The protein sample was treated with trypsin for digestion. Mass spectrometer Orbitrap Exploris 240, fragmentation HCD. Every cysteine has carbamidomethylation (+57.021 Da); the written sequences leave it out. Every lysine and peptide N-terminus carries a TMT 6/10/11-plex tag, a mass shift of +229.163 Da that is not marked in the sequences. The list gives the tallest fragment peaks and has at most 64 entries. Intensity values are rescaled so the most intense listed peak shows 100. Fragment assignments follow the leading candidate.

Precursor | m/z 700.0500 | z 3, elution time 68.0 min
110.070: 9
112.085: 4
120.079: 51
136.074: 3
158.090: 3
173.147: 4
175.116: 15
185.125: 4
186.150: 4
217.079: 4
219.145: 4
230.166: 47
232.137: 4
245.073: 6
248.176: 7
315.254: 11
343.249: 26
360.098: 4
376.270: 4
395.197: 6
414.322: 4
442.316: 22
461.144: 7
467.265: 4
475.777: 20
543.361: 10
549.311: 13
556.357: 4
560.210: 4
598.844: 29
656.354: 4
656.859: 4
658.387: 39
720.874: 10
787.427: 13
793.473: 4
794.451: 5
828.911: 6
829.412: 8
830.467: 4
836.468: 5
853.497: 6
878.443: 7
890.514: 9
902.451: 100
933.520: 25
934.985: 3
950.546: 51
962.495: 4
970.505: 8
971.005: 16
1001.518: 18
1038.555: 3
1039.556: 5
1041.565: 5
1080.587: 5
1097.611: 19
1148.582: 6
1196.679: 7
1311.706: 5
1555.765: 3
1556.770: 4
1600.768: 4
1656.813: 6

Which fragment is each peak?
902.451 (b6); 950.546 (y6); 120.079 (imm F); 230.166 (whole tag); 658.387 (b4); 598.844 (y8^2+); 343.249 (b1); 933.520 (y6-NH3); 442.316 (b2); 475.777 (y6^2+); 1097.611 (y7); 1001.518 (b7); 175.116 (y1); 549.311 (y7^2+); 787.427 (b5); 315.254 (a1); 543.361 (b3); 720.874 (y10^2+); 829.412 (y12^2+ isotope); 878.443 (y13^2+); 461.144 (internal TDED); 1196.679 (y8); 828.911 (y12^2+); 1148.582 (b8); 245.073 (internal DE); 853.497 (y5); 1656.813 (y12); 395.197 (y3); 836.468 (y5-NH3); 1080.587 (y7-NH3); 1311.706 (y9); 656.859 (y9^2+ isotope); 414.322 (a2); 656.354 (y9^2+); 360.098 (internal DED); 112.085 (imm R-NH3); 232.137 (y2); 467.265 (y6-NH3^2+); 217.079 (internal TD); 556.357 (internal PTK); 1556.770 (y11 isotope); 1555.765 (y11); 158.090 (y1-NH3); 136.074 (imm Y)

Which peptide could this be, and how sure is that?
LVTDEDVFPTKYGR
Posterior probability: 99%